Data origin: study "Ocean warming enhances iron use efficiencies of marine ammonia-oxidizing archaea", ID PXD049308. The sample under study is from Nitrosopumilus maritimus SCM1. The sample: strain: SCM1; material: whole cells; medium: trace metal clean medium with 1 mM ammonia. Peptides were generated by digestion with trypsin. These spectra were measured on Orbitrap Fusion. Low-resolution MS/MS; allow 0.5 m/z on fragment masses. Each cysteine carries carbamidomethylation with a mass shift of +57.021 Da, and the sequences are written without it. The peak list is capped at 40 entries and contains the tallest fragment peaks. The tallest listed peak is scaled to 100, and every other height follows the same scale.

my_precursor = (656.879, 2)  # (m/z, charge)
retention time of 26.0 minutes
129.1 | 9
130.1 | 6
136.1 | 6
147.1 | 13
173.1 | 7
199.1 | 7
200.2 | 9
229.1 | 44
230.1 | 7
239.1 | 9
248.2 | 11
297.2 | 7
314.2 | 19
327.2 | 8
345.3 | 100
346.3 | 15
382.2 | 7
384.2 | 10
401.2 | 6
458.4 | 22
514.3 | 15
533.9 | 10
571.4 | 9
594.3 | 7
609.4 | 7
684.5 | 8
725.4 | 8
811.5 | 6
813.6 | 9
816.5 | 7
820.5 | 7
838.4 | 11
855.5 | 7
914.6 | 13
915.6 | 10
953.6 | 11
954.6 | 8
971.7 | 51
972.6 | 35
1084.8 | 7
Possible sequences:
* GGNLGTEIIIPTK	99%
Elemental formula: C58H101N15O19
Cleavages seen: 10 of 12
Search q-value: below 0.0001
From protein: Uridylate kinase (pyrH, A9A2S4)
Organism: Nitrosopumilus maritimus
Stretches of unproven order: G1-N3
Annotated peaks:
147.1: y_1 +K
248.2: y_2 +T
345.3: y_3 +P
458.4: y_4 +I
571.4: y_5 +I
684.5: y_6 +I
813.6: y_7 +E
914.6: y_8 +T
971.7: y_9 +G
1084.8: y_10 +L
229.1: b_3 +GGN
855.5: b_9
129.1: y_1-H2O
327.2: y_3-H2O
953.6: y_9-H2O
533.9: y_10-H2O^2
382.2: b_5-NH3
725.4: b_8-NH3
838.4: b_9-NH3
314.2: a_4
915.6: y_8 isotope
972.6: y_9 isotope